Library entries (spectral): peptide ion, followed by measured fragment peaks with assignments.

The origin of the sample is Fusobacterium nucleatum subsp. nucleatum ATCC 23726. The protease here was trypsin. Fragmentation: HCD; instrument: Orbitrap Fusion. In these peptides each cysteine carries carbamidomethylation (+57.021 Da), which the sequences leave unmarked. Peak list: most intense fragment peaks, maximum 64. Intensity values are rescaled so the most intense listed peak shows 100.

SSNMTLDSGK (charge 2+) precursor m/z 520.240
102.055 <11>
104.053 <6> [Imm-M]
110.071 <9>
120.081 <5>
122.071 <6>
129.066 <16>
129.102 <48> [y1-H2O]
130.086 <19> [y1-NH3]
147.077 <39> [a2]
147.113 <35> [y1]
150.066 <7>
157.061 <6> [b2-H2O]
158.093 <5>
167.093 <28>
170.093 <9>
173.129 <8>
175.072 <21> [b2]
175.119 <20>
178.061 <26>
186.088 <6>
186.124 <5> [y2-H2O]
187.144 <6>
195.088 <100>
201.124 <5>
202.083 <8>
204.135 <19> [y2]
215.139 <6>
218.096 <9>
218.150 <17>
219.151 <6>
246.091 <18>
259.141 <15>
261.157 <6>
275.208 <10>
276.169 <6>
289.115 <16> [b3]
290.162 <6>
291.167 <63> [y3]
299.172 <10>
302.118 <5>
308.173 <16>
319.199 <17>
329.129 <7> [internal-NMT-H2O]
330.167 <8> [internal-TLD]
347.139 <9> [internal-NMT]
373.184 <7>
373.210 <10>
388.184 <6> [y4-H2O]
406.195 <47> [y4]
434.226 <15>
487.199 <5>
493.254 <8>
501.268 <5> [y5-H2O]
502.764 <7>
504.226 <12>
526.276 <8>
547.311 <6>
602.318 <6> [y6-H2O]
620.328 <66> [y6]
732.392 <24>
751.369 <30> [y7]
845.477 <21>
848.387 <9> [y8-NH3]
865.413 <19> [y8]
ID confidence: 99%